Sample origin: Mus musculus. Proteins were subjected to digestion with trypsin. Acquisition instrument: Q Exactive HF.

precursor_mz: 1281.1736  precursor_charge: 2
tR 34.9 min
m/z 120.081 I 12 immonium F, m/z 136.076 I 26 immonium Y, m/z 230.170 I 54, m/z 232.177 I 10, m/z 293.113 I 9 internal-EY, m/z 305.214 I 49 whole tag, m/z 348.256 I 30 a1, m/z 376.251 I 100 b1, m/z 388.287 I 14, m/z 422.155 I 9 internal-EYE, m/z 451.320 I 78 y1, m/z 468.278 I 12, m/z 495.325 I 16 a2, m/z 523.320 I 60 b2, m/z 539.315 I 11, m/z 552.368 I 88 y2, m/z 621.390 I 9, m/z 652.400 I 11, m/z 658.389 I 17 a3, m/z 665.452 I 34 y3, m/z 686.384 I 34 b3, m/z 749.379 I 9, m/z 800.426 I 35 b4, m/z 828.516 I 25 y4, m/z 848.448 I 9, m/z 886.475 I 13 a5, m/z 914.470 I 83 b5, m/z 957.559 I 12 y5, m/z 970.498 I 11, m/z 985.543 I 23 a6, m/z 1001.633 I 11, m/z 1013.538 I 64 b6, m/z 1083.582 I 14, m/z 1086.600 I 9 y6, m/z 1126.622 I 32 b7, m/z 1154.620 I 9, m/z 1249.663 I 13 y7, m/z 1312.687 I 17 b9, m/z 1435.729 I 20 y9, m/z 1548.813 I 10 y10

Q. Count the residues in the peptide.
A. Peptide length = 16 residues.

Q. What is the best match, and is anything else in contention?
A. [TMTpro]-AFYNNVLGEYEEYITK[TMTpro] (near certain, 99%)

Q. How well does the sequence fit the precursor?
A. The calculated m/z comes out at 1281.1746, for an error of -0.8 ppm.

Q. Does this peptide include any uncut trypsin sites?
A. There are none.

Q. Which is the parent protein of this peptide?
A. Ornithine aminotransferase, mitochondrial (Oat, P29758), residues 114 to 129.